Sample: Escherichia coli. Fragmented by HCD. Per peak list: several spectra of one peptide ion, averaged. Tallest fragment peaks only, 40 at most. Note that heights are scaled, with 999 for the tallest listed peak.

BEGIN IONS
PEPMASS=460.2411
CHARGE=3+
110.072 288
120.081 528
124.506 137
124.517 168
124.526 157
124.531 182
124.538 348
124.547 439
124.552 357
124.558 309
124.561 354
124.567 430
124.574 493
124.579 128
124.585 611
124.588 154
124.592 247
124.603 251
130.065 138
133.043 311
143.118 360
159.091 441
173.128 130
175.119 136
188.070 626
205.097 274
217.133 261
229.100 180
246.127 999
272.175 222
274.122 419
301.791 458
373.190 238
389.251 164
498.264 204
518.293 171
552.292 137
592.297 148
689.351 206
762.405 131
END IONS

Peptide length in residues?
11 residues in total.

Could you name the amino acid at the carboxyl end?
It is tryptophan (W).

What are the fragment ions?
205.10 → y_1 +W
592.30 → y_4 +HHI
762.41 → y_6 +GL
274.12 → b_2 +C(cam)L
373.19 → b_3 +V
133.04 → a_1
246.13 → a_2
552.29 → internal PFGLH
689.35 → internal PFGLHH
110.07 → immonium H
120.08 → immonium F
159.09 → immonium W

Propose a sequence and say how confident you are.
C(cam)LVPFGLHHIW, confident

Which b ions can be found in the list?
b2 and b3.

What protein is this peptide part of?
PTS system glucose-specific EIICB component (ptsG, P69786), residues 204 to 214.

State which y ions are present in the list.
y1, y4 and y6.